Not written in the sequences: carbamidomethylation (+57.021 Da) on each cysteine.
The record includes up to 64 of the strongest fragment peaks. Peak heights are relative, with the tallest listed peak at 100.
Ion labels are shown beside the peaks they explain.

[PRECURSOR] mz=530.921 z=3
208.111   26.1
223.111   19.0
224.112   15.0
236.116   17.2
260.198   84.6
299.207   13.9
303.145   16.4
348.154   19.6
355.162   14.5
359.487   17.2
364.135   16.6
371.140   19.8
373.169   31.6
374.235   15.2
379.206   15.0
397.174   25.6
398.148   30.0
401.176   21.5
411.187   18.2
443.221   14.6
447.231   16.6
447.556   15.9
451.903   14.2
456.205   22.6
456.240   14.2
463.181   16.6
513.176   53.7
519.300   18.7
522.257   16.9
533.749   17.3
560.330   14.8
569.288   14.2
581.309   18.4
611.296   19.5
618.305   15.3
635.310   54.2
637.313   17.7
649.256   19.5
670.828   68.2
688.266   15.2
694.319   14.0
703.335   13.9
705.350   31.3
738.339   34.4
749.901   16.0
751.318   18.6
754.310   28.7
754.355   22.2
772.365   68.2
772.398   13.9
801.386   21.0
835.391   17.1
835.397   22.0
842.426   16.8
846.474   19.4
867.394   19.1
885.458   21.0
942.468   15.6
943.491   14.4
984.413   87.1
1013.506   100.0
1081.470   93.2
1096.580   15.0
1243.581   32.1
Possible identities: none found

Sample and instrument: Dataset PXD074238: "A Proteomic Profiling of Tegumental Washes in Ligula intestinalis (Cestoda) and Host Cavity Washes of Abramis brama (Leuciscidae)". The sample: extract: PBS wash with protease inhibitors. Enzyme used for proteolysis: trypsin. Instrument of acquisition: timsTOF Pro.